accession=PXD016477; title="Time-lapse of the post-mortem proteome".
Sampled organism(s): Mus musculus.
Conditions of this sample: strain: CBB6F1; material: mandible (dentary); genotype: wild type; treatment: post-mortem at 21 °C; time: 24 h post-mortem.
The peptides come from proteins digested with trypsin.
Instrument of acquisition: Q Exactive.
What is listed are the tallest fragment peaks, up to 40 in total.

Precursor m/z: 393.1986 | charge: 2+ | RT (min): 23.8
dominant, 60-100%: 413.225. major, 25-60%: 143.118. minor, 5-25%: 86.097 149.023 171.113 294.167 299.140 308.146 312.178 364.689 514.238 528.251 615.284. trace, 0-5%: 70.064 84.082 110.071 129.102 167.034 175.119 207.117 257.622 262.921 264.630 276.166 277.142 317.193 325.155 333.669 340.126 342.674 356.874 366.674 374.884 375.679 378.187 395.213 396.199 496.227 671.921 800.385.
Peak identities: imm. L/I (86.097), imm. H (110.071), a2 (143.118), b2 (171.113), y4^2 (264.630), y2 (276.166), int HR (294.167), y5-18^2 (299.140), y5^2 (308.146), b6-17^2 (325.155), b6^2 (333.669), int SDH (340.126), y6^2 (364.689), y3-18 (395.213), y3-17 (396.199), y3 (413.225), int SDHR (496.227), y4 (528.251), y5 (615.284)
Potential peptides:
1) GLSDHRT, probability 99%
Modifications: none
Formula: C31H52N12O12
Error: -0.2 ppm
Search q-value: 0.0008
Neutral mass: 784.383 Da
Cleavage: one end was not made by the enzyme